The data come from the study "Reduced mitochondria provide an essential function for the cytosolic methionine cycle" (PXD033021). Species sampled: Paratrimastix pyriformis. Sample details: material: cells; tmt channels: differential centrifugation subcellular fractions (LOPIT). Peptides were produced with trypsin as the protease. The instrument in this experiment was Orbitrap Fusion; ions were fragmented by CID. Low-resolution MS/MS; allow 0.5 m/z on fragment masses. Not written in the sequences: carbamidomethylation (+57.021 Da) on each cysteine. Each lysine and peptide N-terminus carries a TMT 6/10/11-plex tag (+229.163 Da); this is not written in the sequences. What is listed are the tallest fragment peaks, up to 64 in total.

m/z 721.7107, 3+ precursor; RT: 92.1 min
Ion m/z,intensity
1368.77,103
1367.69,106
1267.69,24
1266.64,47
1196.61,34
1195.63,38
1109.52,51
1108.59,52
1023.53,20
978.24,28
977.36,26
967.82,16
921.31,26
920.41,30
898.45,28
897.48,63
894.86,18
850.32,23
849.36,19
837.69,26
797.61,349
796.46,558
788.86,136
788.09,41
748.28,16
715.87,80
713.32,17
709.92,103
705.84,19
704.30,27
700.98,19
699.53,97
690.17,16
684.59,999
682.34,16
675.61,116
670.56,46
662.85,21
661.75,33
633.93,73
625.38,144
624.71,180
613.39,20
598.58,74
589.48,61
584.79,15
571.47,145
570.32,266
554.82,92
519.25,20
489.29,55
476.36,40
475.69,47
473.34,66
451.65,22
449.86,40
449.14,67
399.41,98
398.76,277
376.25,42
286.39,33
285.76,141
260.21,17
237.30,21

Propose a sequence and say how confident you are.
FDQQTAGMSATPEPPK
Estimated confidence: 99%

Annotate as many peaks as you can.
y1 376.25, y2 473.34, y2 2+ 237.30, y3 570.32, y3 2+ 285.76, y5 796.46, y5 2+ 398.76, y6 897.48, b6 920.41, b7 977.36, b8 1108.59, b8 2+ 554.82, b9 1195.63, b10 1266.64, b10 2+ 633.93, b11 1367.69, b11 2+ 684.59, y8-H2O 2+ 519.25, b10-H2O 2+ 624.71, b11-H2O 2+ 675.61, y4 or y12-H2O 2+ 699.53, b13-H2O 2+ or b13-NH3 2+ 788.86, precursor-H2O 3+ 715.87, y6 M+1 898.45, b9 M+1 1196.61, b10 M+1 1267.69, b11 M+1 1368.77

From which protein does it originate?
COMPASS component SPP1 (PAPYR_6242, A0ABQ8UI68), residues 322 to 337.

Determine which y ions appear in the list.
y1, y2, y3, y5 and y6.

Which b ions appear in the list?
b6, b7, b8, b9, b10 and b11.

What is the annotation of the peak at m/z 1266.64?
You are looking at b10 at m/z 1266.64, which corresponds to the first 10 residues (FDQQTAGMSA), charge 1+.